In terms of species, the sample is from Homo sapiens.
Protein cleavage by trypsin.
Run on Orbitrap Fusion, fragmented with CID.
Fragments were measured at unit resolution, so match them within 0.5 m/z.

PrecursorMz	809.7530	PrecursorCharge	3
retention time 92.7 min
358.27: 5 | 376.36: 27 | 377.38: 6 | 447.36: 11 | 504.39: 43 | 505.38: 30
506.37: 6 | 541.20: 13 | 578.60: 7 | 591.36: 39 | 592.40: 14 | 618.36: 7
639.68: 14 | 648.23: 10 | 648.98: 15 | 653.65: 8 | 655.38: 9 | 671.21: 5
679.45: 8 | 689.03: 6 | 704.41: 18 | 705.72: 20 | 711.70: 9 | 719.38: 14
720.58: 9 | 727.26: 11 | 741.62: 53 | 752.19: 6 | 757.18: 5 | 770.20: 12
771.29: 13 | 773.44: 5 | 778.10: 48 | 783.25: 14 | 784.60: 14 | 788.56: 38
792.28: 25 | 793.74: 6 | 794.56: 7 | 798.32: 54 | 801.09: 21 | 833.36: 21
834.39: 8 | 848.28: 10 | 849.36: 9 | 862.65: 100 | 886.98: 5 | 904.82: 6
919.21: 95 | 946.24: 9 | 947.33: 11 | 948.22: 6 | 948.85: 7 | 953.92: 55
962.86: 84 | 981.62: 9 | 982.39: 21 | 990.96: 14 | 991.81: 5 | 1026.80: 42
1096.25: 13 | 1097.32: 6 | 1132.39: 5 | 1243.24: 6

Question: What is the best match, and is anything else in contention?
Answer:
1) (tmt)-QHC(cam)PAQESQWLELSGAK(tmt) (confidence 0.99)

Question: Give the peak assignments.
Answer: 376.36 -> y1, 447.36 -> y2, 504.39 -> y3, 591.36 -> y4, 704.41 -> y5, 833.36 -> y6, 886.98 -> y14++, 655.38 -> b3, 752.19 -> b4, 648.23 -> b9++, 741.62 -> b10++, 798.32 -> b11++, 862.65 -> b12++, 919.21 -> b13++, 962.86 -> b14++, 990.96 -> b15++, 1026.80 -> b16++, 377.38 -> y1 M+1, 592.40 -> y4 M+1, 834.39 -> y6 M+1

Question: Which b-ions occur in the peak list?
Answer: b3, b4, b9, b10, b11, b12, b13, b14, b15 and b16.

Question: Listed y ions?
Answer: y1, y2, y3, y4, y5, y6 and y14.